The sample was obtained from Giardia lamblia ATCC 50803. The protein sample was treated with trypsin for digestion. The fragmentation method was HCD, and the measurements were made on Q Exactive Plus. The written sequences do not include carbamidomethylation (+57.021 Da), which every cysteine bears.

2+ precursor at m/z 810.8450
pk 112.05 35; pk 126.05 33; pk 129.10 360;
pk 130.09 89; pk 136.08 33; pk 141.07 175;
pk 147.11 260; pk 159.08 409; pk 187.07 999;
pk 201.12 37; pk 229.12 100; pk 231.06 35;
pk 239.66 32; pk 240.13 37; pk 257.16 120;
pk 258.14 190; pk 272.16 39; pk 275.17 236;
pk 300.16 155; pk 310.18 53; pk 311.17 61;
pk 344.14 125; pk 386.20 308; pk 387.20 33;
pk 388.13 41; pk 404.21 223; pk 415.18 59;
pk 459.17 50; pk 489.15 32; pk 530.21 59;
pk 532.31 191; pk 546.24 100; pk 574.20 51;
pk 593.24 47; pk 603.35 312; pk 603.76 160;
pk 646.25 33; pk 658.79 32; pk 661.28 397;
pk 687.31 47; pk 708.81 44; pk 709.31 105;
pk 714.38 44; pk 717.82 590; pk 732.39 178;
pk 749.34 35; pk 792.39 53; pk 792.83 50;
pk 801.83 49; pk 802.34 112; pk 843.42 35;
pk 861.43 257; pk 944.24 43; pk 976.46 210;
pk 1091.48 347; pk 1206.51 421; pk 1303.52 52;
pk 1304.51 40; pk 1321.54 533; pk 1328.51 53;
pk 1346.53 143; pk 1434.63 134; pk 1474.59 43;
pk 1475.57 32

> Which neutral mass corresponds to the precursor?
The value is 1619.675 Da, the product of (m/z − 1.00728) and 2.

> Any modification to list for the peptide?
None.

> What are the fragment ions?
ion	m/z
y1	147.11
y2	275.17
y3	404.21
y4	532.31
y5	603.35
y6	732.39
y7	861.43
y8	976.46
y9	1091.48
y9^2	546.24
y10	1206.51
y10^2	603.76
y11	1321.54
y11^2	661.28
y12	1434.63
y12^2	717.82
b2	187.07
b3	300.16
b4	415.18
b5	530.21
b12	1346.53
b13	1474.59
y1-H2O	129.10
y1-NH3	130.09
y2-H2O	257.16
y2-NH3	258.14
y3-H2O	386.20
y6-H2O	714.38
y7-H2O	843.42
y11-H2O	1303.52
y11-NH3	1304.51
y12-H2O^2	708.81
y12-NH3^2	709.31
b12-H2O	1328.51
a2	159.08
a3	272.16
precursor-NH3^2	802.34
int(LD-CO)	201.12
int(LD)	229.12
int(DD)	231.06
int(LDD)	344.14
int(LDDD)	459.17
int(DDEE)	489.15

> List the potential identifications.
GELDDDDEEAKEQK
Confidence: firm, 99%